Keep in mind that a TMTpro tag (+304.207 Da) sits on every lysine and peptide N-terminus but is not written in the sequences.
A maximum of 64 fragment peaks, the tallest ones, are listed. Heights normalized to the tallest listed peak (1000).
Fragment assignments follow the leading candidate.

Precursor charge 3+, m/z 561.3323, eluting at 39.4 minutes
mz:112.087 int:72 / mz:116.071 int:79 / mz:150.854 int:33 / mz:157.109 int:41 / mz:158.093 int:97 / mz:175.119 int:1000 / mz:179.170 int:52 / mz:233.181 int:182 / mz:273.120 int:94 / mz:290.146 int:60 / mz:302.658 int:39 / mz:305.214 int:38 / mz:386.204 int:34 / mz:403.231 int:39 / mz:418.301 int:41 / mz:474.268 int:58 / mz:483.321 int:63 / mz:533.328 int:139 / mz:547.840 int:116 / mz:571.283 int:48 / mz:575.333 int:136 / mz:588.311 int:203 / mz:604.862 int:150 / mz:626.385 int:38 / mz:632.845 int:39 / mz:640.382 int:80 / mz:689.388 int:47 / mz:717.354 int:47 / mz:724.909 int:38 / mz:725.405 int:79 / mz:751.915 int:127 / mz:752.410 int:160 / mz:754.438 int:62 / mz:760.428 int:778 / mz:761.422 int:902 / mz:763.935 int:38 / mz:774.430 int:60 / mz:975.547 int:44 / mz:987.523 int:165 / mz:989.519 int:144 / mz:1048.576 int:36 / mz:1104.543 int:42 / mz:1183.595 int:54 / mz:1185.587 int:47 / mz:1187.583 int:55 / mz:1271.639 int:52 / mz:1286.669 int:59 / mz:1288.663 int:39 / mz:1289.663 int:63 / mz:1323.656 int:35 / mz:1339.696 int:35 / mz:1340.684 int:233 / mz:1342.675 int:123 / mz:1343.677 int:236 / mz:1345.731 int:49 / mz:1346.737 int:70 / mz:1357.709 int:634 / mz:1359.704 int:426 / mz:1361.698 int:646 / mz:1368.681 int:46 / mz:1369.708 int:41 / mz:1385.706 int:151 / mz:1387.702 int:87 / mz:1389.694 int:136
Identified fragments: y1 +R 175.119; y2 +D 290.146; y3 +I 403.231; y4 +A 474.268; y5 +N 588.311; y6 +E 717.354; y7++ +K 575.333; y8++ +D 632.845; b1 +L 418.301; b2 +D 533.328; b3++ +K 483.321; b4++ +E 547.840; b5++ +N 604.862; b6++ +A 640.382; b8++ +ID 754.438; y1-H2O 157.109; y1-NH3 158.093; y2-NH3 273.120; y3-NH3 386.204; y5-NH3 571.283; imm. R-NH3 112.087; cleaved tag 305.214
Candidate sequences: {"LDKENAIDR": 0.50, "LDKENALDR": 0.50}
The I/L forms fit the peaks equally well.

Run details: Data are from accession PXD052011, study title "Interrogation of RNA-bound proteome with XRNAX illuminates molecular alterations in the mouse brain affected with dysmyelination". The sample is from Mus musculus. Recorded for this sample: material: whole brain. Digestion protease: trypsin. Note that the data were acquired on Q Exactive HF-X with HCD fragmentation.